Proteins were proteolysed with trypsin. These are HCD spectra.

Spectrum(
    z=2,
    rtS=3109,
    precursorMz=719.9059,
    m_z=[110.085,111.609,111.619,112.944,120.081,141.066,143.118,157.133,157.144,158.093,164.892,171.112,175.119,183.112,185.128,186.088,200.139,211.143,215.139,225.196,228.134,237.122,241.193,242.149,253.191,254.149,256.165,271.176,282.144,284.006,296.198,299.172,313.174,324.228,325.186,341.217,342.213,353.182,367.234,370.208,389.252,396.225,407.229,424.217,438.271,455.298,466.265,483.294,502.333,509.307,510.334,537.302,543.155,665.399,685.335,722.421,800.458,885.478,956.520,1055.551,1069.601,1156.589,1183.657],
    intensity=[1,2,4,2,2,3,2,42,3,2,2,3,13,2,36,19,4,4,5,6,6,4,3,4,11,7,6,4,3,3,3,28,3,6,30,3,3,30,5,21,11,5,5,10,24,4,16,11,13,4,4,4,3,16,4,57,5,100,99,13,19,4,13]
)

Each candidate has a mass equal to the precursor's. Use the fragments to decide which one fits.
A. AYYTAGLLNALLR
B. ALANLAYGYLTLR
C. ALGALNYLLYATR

Answer: B
In terms of matched b and y ions, the counts are 1 for A, 13 for B and 3 for C.

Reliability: very strong
Annotation:
- 175.119: y1
- 389.252: y3
- 502.333: y4
- 665.399: y5
- 722.421: y6
- 885.478: y7
- 956.520: y8
- 1069.601: y9
- 1183.657: y10
- 185.128: b2
- 256.165: b3
- 370.208: b4
- 483.294: b5
- 158.093: y1-NH3
- 271.176: y2-NH3
- 353.182: b4-NH3
- 466.265: b5-NH3
- 537.302: b6-NH3
- 157.133: a2
- 342.213: a4
- 455.298: a5
- 186.088: AN internal
- 200.139: NL-CO internal
- 215.139: LT internal
- 228.134: NL internal
- 299.172: LAN internal